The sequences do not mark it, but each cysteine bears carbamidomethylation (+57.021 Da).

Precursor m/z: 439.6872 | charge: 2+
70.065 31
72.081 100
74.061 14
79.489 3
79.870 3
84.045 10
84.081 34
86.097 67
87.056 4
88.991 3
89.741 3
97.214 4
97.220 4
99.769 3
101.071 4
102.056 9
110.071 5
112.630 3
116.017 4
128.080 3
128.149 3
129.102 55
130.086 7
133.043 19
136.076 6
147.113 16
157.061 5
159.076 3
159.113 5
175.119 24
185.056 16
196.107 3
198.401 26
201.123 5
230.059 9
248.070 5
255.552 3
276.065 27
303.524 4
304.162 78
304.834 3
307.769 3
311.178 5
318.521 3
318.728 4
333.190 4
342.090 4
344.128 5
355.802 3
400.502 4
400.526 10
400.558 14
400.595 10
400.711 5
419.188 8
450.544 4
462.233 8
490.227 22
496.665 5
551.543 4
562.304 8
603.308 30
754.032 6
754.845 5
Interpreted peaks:
| m/z | ion |
|---|---|
| 175.119 | y1 +R |
| 304.162 | y2 +E |
| 419.188 | y3 +D |
| 490.227 | y4 +A |
| 603.308 | y5 +L |
| 276.065 | b2 +CD |
| 133.043 | a1 |
| 248.070 | a2 |
| 84.045 | immonium E-H2O |
| 86.097 | immonium L/I |
| 102.056 | immonium E |
Rank 1: CDLADER (99%)
PTMs: only the fixed ones
Chemical formula: C33H55N11O15S
Precursor error: -0.2 ppm
Share of listed intensity explained: 37%
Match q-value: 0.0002
Protein: small monomeric GTPase (G4VE67)
Position in protein: 118-124
Taxon: Schistosoma mansoni
Measured neutral mass: 877.360 Da

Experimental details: The material is from Schistosoma mansoni. Adult worms perfused from mice at 45 days, fixed in RNAlater, microdissected; sonicated, RapiGest denaturation, reduction/alkylation, trypsin digestion; nano-LC-MS/MS DDA on Q Exactive HF, Orbitrap Fusion (CID/HCD) or Q Exactive (geLC). Sample details: material: esophageal fragment; time: adult, 45 days after mouse infection. Cleavage enzyme: trypsin.